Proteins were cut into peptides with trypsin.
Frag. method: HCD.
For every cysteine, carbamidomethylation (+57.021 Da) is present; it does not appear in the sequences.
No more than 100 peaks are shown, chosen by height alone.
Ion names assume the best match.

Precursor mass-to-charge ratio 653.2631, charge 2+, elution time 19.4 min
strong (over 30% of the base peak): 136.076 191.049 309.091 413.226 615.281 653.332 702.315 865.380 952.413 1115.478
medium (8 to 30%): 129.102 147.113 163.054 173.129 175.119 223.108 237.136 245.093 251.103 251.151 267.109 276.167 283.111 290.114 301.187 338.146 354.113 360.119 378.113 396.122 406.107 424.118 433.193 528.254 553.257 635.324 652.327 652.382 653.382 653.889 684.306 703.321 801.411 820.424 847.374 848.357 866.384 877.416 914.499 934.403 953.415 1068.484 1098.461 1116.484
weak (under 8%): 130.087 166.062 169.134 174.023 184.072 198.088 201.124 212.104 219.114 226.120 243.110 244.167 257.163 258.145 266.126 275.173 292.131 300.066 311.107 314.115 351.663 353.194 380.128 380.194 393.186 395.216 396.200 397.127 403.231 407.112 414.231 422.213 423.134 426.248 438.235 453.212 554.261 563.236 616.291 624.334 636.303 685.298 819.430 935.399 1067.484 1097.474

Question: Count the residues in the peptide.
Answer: It has 10 residues.

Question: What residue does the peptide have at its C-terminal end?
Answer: That is arginine (R).

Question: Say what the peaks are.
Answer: 175.119 y1 | 276.167 y2 | 413.226 y3 | 528.254 y4 | 615.281 y5 | 702.315 y6 | 351.663 y6++ | 865.380 y7 | 433.193 y7++ | 952.413 y8 | 1115.478 y9 | 191.049 b1 | 354.113 b2 | 395.216 y3-H2O | 396.200 y3-NH3 | 684.306 y6-H2O | 685.298 y6-NH3 | 847.374 y7-H2O | 848.357 y7-NH3 | 934.403 y8-H2O | 1097.474 y9-H2O | 290.114 b2-CH4SO | 423.134 b3-H2O | 163.054 a1 | 223.108 internal YS-CO | 251.103 internal YS | 136.076 imm. Y | 414.231 y3 iso1 | 703.321 y6 iso1 | 866.384 y7 iso1 | 935.399 y8-H2O iso1 | 953.415 y8 iso1 | 1116.484 y9 iso1

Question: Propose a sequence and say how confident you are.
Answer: [Carbamyl]-M[Oxidation]YSYSSDHTR
Assignment confidence: 99%
Not ruled out: -

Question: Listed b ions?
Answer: b1 and b2.